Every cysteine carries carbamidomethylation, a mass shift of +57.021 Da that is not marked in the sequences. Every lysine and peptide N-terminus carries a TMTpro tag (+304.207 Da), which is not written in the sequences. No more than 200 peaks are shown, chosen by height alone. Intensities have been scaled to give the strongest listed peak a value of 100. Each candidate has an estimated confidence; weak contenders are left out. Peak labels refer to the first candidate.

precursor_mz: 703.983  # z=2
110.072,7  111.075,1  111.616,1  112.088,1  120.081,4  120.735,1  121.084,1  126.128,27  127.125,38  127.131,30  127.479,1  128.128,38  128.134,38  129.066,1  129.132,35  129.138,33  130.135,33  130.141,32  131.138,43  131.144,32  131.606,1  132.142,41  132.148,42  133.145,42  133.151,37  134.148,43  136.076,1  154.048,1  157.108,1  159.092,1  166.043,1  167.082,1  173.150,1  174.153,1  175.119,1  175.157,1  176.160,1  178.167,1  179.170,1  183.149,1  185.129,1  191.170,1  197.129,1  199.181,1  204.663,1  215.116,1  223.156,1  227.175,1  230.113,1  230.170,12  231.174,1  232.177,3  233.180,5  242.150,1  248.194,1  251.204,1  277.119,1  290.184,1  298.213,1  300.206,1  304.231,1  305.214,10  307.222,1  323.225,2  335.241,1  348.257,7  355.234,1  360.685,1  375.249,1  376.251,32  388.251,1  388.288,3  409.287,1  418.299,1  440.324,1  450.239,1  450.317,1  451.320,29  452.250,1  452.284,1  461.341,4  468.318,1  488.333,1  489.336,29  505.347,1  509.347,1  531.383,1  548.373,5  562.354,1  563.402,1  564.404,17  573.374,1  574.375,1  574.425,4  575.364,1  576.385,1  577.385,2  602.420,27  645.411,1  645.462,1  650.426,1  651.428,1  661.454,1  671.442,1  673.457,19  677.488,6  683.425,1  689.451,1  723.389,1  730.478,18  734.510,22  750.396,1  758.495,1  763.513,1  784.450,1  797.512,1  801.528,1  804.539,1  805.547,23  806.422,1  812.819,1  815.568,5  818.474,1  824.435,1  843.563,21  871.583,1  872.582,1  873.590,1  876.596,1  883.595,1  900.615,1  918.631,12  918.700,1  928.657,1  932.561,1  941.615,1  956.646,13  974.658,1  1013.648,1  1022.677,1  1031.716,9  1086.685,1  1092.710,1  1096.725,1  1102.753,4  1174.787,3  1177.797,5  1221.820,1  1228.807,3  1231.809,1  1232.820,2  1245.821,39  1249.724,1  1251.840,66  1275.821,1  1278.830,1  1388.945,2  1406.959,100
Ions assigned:
m/z 1406.959: precursor
m/z 131.138: reporter ion
m/z 134.148: reporter ion
m/z 132.148: reporter ion
m/z 133.145: reporter ion
m/z 132.142: reporter ion
m/z 128.128: reporter ion
m/z 127.125: reporter ion
m/z 128.134: reporter ion
m/z 133.151: reporter ion
m/z 129.132: reporter ion
m/z 129.138: reporter ion
m/z 130.135: reporter ion
m/z 131.144: reporter ion
m/z 130.141: reporter ion
m/z 376.251: b1
m/z 127.131: reporter ion
m/z 451.320: y1
m/z 489.336: b2
m/z 126.128: reporter ion
m/z 602.420: b3
m/z 805.547: y5
m/z 734.510: y4
m/z 843.563: b6
m/z 673.457: b4
m/z 730.478: b5
m/z 564.404: y2
m/z 956.646: b7
m/z 918.631: y6
m/z 305.214: intact tag
m/z 1031.716: y7
m/z 348.257: a1
m/z 677.488: y3
m/z 815.568: a6
m/z 574.425: a3
m/z 461.341: a2
m/z 242.150: int. LAG
m/z 645.462: a4
m/z 355.234: int. LLAG
m/z 227.175: int. LL
m/z 185.129: int. LA
m/z 928.657: a7
m/z 129.066: int. AG
m/z 298.213: int. LLA
m/z 199.181: int. LL-CO
Best candidate: ALLAGLLK, firm, 99%
Chemical formula: C54[13C]14H121N11[15N]4O15
Explained intensity: 82%
Backbone bonds with an ion: 7 of 7
Protein match: non-specific serine/threonine protein kinase (AKT2, A0A9F2WIY6)
Organism: Python bivittatus
Stretches of unproven order: none

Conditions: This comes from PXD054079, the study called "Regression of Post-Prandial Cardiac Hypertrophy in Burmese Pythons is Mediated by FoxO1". Origin (species): Python bivittatus. Sample details: material: heart ventricle tissue; mixed: pooled feeding timepoints (TMT multiplex). Proteins were proteolysed with trypsin. The instrument in this experiment was Q Exactive HF-X. Multiply charged fragments may be listed at their singly charged m/z, since the data were charge-deconvoluted.